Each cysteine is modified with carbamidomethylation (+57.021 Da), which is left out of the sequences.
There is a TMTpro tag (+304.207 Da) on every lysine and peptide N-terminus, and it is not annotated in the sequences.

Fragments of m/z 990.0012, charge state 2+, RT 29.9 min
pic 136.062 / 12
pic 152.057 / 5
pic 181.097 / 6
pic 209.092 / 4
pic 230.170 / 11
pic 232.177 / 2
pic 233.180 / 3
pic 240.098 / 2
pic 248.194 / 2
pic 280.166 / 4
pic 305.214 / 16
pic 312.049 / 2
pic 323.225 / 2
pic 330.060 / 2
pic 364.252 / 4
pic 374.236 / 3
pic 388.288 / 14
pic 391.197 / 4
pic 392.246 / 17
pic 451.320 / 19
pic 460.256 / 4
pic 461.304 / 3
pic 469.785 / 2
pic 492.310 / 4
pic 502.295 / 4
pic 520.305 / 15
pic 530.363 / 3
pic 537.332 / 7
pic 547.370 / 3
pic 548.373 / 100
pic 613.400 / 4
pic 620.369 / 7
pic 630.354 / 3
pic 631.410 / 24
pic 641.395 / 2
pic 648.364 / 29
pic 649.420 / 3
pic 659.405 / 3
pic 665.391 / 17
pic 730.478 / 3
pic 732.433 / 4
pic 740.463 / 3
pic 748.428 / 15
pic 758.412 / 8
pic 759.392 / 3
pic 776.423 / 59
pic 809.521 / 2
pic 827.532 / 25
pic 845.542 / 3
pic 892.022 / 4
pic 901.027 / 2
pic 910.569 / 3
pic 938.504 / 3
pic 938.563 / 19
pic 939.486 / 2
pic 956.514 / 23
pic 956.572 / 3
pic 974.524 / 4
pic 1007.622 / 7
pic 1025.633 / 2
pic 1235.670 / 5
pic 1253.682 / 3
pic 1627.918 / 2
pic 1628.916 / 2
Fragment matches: 451.320 (y1 +K), 548.373 (y2 +P), 392.246 (b1 +S), 520.305 (b2 +Q), 648.364 (b3 +Q), 776.423 (b4 +Q), 530.363 (y2-H2O), 631.410 (y3-H3PO4), 730.478 (y4-H3PO4), 827.532 (y5-H3PO4), 502.295 (b2-H2O), 630.354 (b3-H2O), 758.412 (b4-H2O), 759.392 (b4-NH3), 956.514 (b6-H3PO4), 364.252 (a1), 492.310 (a2), 620.369 (a3), 748.428 (a4), 305.214 (cleaved tag)
Top candidate: SQQQPT(+79.97)PVT(+79.97)PK
ID confidence: very high, 99%
Competing matches: none close
Mods: phosphorylation on T6 and phosphorylation on T9; Chemical formula: C68[13C]14H139N17[15N]4O30P2; Calculated monoisotopic mass: 1977.9823 Da; Matched intensity: 66%; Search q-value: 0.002; Taxon: Mus musculus; Stretches of unproven order: P5-T9

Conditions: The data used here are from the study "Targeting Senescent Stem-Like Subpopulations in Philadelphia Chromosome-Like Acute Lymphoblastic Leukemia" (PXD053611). Source organism: Mus musculus. Sample conditions: run type: fraction series; material: leukemia cells from xenograft; health: CRLF2-rearranged Ph-like B-cell acute lymphoblastic leukemia; treatment: ruxolitinib in vivo; extract: TiO2 phosphopeptide enrichment; mixed channels: ruxolitinib 0, 3, 7, 28, 56 days in two xenograft models; fraction: 18. Digestion protease: trypsin. Instrument and fragmentation method: Q Exactive HF, HCD.